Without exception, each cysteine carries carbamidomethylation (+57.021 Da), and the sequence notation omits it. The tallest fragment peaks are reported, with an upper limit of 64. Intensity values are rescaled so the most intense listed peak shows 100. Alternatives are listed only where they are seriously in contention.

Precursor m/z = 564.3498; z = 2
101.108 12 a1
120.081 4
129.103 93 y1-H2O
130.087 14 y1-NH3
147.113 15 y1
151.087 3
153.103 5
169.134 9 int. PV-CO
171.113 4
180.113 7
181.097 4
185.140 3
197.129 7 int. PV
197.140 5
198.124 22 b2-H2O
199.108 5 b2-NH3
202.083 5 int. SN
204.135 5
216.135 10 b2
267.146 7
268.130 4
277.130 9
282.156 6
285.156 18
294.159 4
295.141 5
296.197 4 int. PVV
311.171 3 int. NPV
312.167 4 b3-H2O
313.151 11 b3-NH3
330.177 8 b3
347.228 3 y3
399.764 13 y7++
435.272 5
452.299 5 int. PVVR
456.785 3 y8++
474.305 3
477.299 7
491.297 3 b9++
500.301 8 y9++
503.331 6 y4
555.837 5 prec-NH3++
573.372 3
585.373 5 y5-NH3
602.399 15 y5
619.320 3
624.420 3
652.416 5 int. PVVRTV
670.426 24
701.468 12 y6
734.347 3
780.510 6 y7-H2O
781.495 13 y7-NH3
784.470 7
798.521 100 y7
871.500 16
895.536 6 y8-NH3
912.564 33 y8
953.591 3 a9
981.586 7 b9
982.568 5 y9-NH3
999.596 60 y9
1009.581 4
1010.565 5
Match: KSNPVVRTVK
Probability correct: 99%
Competing matches: none
Modified residues: none; Formula: C49H90N16O14; Precursor error: +2.5 ppm; Protein's organism: Mus musculus; Observed mass: 1126.685 Da

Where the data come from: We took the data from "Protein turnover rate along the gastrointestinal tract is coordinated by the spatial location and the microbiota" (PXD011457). The sample under study is from Mus musculus. Recorded for this sample: fraction: SAX fraction pH 11. Protein digestion was performed with trypsin. Note that fragmentation was by HCD.